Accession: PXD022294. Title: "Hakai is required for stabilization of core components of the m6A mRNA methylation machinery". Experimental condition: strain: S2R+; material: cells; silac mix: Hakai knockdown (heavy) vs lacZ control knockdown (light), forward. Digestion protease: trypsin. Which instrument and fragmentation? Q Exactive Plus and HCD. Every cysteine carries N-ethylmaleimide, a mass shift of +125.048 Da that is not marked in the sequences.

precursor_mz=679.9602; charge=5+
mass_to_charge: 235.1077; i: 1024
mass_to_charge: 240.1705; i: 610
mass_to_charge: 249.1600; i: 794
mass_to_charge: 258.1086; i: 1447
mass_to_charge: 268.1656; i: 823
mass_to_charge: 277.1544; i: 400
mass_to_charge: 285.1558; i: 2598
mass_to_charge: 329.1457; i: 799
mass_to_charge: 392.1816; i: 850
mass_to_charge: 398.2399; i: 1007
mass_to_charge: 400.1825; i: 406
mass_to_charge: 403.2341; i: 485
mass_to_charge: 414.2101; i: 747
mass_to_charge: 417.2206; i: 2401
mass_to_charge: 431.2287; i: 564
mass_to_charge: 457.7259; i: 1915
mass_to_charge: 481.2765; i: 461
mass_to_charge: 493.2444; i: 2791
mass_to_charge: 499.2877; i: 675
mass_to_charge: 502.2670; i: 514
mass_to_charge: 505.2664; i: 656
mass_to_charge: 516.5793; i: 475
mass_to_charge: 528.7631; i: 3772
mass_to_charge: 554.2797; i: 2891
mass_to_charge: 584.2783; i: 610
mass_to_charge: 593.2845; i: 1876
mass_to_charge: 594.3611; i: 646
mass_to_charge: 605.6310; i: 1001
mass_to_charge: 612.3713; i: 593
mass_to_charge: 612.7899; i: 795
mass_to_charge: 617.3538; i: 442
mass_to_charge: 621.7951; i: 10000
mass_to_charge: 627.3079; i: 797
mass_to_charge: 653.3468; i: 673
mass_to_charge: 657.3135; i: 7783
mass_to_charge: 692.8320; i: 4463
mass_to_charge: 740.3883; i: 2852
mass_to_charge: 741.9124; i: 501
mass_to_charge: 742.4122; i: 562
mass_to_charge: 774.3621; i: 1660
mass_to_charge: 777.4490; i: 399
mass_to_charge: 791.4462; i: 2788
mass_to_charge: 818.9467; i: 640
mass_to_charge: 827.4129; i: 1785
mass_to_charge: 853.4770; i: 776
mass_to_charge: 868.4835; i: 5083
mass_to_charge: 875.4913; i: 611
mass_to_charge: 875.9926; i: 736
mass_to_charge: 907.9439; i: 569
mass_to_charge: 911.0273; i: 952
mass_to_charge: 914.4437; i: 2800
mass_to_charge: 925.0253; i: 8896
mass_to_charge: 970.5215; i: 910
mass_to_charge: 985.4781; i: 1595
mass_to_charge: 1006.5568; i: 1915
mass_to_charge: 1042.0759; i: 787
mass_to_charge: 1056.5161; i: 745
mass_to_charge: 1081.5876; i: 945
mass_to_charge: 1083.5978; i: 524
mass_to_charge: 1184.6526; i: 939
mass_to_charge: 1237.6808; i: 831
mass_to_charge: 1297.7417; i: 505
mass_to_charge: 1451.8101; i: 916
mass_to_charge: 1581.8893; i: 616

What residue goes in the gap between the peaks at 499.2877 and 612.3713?
A difference of 113.0836 is observed; it matches leucine or isoleucine (L/I), residue mass 113.0841.

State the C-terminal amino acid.
The residue is arginine (R).

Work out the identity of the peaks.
[(235.11, "internal-YA"), (249.16, "internal-LY-CO"), (258.11, "internal-AGE"), (268.17, "internal-PGL"), (277.15, "internal-LY"), (285.16, "b3"), (329.15, "internal-AAGE"), (398.24, "b4"), (414.21, "y8^2"), (417.22, "y4"), (431.23, "internal-PGLY"), (457.73, "y9^2"), (481.28, "b5-H2O"), (493.24, "y10^2"), (499.29, "b5"), (502.27, "internal-PGLYA"), (505.27, "b10-H2O^2"), (516.58, "y16^3"), (528.76, "y11^2"), (554.28, "y5"), (584.28, "y12-H2O^2"), (593.28, "y12^2"), (594.36, "b6-H2O"), (605.63, "y19^3"), (612.37, "b6"), (612.79, "y13-H2O^2"), (621.80, "y13^2"), (653.35, "y6"), (657.31, "y14^2"), (692.83, "y15^2"), (741.91, "b14^2"), (742.41, "b14^2+i"), (774.36, "y16^2"), (791.45, "b15^2"), (827.41, "y8"), (868.48, "b17^2"), (907.94, "y19^2"), (914.44, "y9"), (925.03, "b18^2"), (970.52, "b9"), (985.48, "y10"), (1006.56, "b19^2"), (1042.08, "b20^2"), (1056.52, "y11"), (1581.89, "b15")]

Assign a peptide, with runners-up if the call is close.
GQVITIDKDGKDVIVPGLYAAGEAASSSVHGANR, 0.99

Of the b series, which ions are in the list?
b3, b4, b5, b6, b9, b14, b15, b17, b18, b19 and b20.

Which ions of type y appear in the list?
y4, y5, y6, y8, y9, y10, y11, y12, y13, y14, y15, y16 and y19.

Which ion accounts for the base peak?
It is y13^2 at m/z 621.7951: the last 13 residues (GEAASSSVHGANR), charge 2+.